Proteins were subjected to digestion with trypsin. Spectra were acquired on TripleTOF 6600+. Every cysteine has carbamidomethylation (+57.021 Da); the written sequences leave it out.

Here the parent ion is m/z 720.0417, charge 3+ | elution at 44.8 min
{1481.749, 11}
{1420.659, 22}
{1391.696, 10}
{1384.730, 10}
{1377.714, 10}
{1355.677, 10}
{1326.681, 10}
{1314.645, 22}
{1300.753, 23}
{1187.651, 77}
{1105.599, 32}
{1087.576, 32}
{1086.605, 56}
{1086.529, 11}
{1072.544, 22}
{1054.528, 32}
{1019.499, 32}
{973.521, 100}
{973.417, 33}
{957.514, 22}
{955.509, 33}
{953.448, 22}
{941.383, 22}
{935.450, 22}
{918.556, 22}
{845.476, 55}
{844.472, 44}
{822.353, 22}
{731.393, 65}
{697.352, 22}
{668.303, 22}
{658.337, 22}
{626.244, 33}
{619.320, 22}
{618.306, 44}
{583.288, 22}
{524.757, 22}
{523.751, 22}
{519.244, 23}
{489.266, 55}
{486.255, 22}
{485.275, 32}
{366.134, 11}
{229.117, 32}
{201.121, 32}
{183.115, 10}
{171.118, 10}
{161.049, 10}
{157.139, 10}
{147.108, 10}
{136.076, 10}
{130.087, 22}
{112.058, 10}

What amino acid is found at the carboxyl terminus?
Lysine [K].

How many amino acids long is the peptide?
19 residues.

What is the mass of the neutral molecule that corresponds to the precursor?
2157.103 Da [(m/z − 1.00728) × 3].

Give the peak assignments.
y1-NH3 at 130.087; a2 at 201.121; b2 at 229.117; y4 at 489.266; y5 at 618.306; b6-H2O at 626.244; y6 at 731.393; y7 at 844.472; b9-H2O at 953.448; y8-H2O at 955.509; y8 at 973.521; y9 at 1086.605; y10 at 1187.651; y11 at 1300.753; b12 at 1314.645

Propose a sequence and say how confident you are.
- EVEDNGLTLTLELIENVEK (confidence 99%)

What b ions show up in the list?
b2 and b12.

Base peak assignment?
Ion y8 is the peak at m/z 973.521: the last 8 residues (ELIENVEK), charge 1+.

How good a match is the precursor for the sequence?
The calculated m/z equals 720.0424; accordingly, the error equals -0.9 ppm.